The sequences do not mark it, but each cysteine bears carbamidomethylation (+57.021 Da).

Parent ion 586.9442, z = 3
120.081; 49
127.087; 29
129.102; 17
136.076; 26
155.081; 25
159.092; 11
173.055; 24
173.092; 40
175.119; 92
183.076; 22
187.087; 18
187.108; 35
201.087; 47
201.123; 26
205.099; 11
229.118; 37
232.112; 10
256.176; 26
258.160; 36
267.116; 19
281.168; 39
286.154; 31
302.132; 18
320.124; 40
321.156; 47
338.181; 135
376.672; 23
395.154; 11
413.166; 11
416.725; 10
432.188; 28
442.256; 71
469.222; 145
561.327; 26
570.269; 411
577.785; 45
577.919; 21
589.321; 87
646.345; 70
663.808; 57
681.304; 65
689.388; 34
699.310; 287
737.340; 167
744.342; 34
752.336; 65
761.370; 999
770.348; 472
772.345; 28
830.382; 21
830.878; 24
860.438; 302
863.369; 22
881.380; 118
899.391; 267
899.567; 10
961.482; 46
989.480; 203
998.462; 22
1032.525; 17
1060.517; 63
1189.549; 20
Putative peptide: RVWFGDVEAETMYR, probability 0.99
Modifications: none
Molecular formula: C79H115N21O23S
Precursor mass error: -5.0 ppm
Bonds covered: 12 of 13
Species: Homo sapiens
Neutral mass: 1757.811 Da
Stretches of unproven order: R1-V2
Peak annotations: 120.081: b2-NH3²⁺, 136.076: Y immonium, 159.092: W immonium, 173.055: internal GD, 173.092: internal EA-CO, 175.119: y1, 183.076: internal EA-H2O, 201.087: internal EA, 201.123: internal VE-CO, 229.118: internal VE, 256.176: b2, 258.160: internal VW-CO, 286.154: internal VW, 302.132: internal AET, 320.124: internal FGD, 321.156: y2-NH3, 338.181: y2, 376.672: y6-H2O²⁺, 442.256: b3, 469.222: y3, 561.327: a4, 570.269: y4, 589.321: b4, 646.345: b5, 681.304: y5-H2O, 699.310: y5, 744.342: b6-NH3, 752.336: y12²⁺, 761.370: b6, 770.348: y6, 860.438: b7, 881.380: y7-H2O, 899.391: y7, 961.482: a8, 989.480: b8, 998.462: y8, 1032.525: a9, 1060.517: b9

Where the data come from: Derived from Homo sapiens. Fragmentation was carried out by HCD.